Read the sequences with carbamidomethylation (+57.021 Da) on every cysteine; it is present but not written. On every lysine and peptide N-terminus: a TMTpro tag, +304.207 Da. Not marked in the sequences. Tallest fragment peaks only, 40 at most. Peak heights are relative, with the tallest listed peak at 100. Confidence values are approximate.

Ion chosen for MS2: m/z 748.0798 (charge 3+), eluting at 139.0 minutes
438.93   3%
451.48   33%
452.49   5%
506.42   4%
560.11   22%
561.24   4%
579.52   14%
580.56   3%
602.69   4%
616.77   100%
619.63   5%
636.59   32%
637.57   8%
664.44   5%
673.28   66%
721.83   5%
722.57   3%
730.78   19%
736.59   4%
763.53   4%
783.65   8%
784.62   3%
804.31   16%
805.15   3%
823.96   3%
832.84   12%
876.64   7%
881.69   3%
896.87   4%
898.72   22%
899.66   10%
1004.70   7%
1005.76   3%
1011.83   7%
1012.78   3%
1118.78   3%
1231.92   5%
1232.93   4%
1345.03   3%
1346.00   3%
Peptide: DDLDLQNLIDFGQK (prob. 99%)
Modified residues: only the fixed ones; Explained intensity: 93%; Bonds covered: 10 of 13; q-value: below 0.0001; Protein match: Tetraspanin-33 (TSPAN33, Q86UF1); Protein positions: 139-152; Observed mass: 2241.218 Da; Residues whose order the peaks leave open: D1-D4
Peak identities:
451.48	y1+
452.49	y1+ iso1
506.42	y6++
560.11	b7++
579.52	y2+
580.56	y2+ iso1
616.77	b8++
619.63	y3-NH3+
636.59	y3+
637.57	y3+ iso1
673.28	b9++
730.78	b10++
763.53	b4+
783.65	y4+
784.62	y4+ iso1
804.31	b11++
832.84	b12++
876.64	b5+
881.69	y5-NH3+
896.87	b13++
898.72	y5+
899.66	y5+ iso1
1004.70	b6+
1005.76	b6+ iso1
1011.83	y6+
1012.78	y6+ iso1
1118.78	b7+
1231.92	b8+
1232.93	b8+ iso1
1345.03	b9+
1346.00	b9+ iso1

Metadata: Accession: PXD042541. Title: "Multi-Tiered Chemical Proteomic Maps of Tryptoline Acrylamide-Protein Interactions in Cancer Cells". Source species: Homo sapiens. Conditions of this sample: strain: Ramos; material: cells. Enzymatic digestion was performed using trypsin. Frag. method: CID. The fragment scans are low resolution (about ±0.5 m/z).